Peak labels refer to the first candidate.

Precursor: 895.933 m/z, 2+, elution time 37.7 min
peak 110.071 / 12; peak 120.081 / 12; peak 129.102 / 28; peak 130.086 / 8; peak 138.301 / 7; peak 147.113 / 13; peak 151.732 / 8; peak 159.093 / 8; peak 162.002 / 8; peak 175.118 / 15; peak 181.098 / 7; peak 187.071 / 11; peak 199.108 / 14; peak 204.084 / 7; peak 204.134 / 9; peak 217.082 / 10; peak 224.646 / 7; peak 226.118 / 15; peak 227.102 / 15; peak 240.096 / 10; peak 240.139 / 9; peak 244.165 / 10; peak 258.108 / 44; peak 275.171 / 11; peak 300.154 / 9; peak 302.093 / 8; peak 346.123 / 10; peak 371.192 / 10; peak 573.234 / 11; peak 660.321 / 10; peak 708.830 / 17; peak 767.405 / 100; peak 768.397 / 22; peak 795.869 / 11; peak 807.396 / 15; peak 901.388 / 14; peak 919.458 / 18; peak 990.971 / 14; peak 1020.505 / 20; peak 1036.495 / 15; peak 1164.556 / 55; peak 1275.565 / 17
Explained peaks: 147.113: y1, 204.134: y2, 275.171: y3, 660.321: y6, 807.396: y7, 1036.495: y9, 1164.556: y11, 187.071: b2, 258.108: b3, 371.192: b4, 129.102: y1-H2O, 130.086: y1-NH3, 240.096: b3-H2O, 300.154: internal DAL, 120.081: immonium F
Best match: ADALQQGATQFEQQAGK [0.99]
Mods: none; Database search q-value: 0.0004

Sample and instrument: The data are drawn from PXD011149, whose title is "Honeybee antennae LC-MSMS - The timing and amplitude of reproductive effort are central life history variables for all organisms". organism=Apis mellifera. The proteins were cleaved with trypsin. Tandem mass spectra were obtained on Q Exactive.